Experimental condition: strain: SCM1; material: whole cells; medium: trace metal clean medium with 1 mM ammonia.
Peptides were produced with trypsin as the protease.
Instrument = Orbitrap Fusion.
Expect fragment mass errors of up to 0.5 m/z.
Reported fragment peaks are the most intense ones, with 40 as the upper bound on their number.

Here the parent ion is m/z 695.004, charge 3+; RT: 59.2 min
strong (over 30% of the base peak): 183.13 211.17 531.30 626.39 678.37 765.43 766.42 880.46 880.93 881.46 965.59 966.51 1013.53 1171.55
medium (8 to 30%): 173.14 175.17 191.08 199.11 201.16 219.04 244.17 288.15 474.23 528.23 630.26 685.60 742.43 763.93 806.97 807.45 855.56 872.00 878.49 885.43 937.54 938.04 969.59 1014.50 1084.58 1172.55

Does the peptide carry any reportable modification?
Nope.

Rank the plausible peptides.
ATDDAVGSATTQSLSFGELGR 99%

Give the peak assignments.
b2: 173.14
y1: 175.17
b3: 288.15
y4 or b5: 474.23
y5: 531.30
b7: 630.26
y6: 678.37
y7: 765.43
y7 isotope: 766.42
y8: 878.49
y9: 965.59

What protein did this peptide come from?
Uncharacterized protein (Nmar_1547, A9A4Y9), residues 871 to 891.

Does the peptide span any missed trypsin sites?
There are none.